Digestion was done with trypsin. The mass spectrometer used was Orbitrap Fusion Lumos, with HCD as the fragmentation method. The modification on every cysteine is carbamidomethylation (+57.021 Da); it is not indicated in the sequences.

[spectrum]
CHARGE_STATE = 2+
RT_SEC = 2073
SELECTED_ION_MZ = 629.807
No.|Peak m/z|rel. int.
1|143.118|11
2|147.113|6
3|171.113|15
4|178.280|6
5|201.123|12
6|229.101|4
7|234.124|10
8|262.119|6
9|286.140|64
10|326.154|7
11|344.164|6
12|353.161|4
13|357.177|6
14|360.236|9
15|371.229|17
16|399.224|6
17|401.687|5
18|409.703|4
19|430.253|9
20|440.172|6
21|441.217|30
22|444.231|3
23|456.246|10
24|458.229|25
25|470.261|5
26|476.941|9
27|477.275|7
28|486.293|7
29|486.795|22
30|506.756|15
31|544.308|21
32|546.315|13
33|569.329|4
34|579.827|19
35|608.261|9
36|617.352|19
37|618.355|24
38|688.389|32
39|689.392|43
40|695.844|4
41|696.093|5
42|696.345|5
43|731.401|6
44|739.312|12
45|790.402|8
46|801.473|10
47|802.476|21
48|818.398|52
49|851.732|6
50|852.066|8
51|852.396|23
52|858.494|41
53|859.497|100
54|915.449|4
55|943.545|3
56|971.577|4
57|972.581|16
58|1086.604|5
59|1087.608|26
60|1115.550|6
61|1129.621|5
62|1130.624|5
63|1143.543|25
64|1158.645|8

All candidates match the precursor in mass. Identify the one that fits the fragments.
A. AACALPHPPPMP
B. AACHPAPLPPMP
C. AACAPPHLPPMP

B
Per candidate, the matched b and y ions number 8 for A, 11 for B and 9 for C.

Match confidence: 99%
Peak identities:
- 229.101: y2-H2O
- 326.154: y3-H2O
- 344.164: y3
- 353.161: b7++
- 409.703: b8++
- 440.172: b4
- 441.217: y4
- 458.229: b9++
- 506.756: b10++
- 608.261: b6
- 790.402: a8
- 818.398: b8
- 915.449: b9
- 1115.550: a11
- 1143.543: b11